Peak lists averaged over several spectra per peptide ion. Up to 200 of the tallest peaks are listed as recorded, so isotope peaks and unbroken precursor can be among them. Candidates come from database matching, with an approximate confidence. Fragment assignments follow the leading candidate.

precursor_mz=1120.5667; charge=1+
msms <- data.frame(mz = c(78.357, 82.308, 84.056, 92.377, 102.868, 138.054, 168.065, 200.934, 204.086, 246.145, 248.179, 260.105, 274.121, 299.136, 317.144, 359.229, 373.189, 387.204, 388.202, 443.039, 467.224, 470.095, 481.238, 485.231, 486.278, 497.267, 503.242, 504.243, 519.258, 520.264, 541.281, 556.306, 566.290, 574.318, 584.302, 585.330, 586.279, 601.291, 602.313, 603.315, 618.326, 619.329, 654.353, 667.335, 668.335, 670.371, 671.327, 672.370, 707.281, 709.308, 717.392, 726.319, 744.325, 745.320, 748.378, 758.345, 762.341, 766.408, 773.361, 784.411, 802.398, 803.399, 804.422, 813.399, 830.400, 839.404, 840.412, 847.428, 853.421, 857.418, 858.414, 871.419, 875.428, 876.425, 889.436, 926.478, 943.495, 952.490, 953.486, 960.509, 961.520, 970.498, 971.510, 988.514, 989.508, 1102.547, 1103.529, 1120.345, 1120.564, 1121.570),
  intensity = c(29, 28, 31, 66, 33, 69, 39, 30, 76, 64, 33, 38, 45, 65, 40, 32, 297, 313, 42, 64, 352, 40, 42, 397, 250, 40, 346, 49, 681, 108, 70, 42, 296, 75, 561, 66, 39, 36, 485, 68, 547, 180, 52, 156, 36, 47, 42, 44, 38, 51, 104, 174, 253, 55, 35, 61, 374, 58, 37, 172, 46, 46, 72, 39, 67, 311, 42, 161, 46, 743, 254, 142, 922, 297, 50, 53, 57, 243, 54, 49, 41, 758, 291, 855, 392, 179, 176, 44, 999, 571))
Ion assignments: y2 246.145, y3 359.229, y4 519.258, y5 618.326, y6 717.392, y7 804.422, b4 317.144, b6 503.242, b7 602.313, b8 762.341, b9 875.428, b10 988.514, y5-NH3 601.291, b6-H2O 485.231, b7-H2O 584.302, b8-H2O 744.325, b9-H2O 857.418, b10-H2O 970.498, a7 574.318, a9 847.428, a10 960.509, prec-H2O 1102.547, prec-NH3 1103.529, prec 1120.564, internal-VC[Carbamidomethyl] 260.105, internal-C[Carbamidomethyl]L 274.121, internal-VC[Carbamidomethyl]L 373.189, internal-C[Carbamidomethyl]LL 387.204, internal-VC[Carbamidomethyl]LL 486.278, internal-C[Carbamidomethyl]LL isotope 388.202, b6 isotope 504.243, y4 isotope 520.264, b7 isotope 603.315, y5 isotope 619.329, b8-H2O isotope 745.320, b9-H2O isotope 858.414, b9 isotope 876.425, a10 isotope 961.520, b10-H2O isotope 971.510, b10 isotope 989.508, prec isotope 1121.570
Matches:
* SGTASVVC[Carbamidomethyl]LLN (confidence 0.70)
* SGATSVVC[Carbamidomethyl]LLN (confidence 0.25)
Two adjacent residues could be the other way round.

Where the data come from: The peptide ions were fragmented by HCD.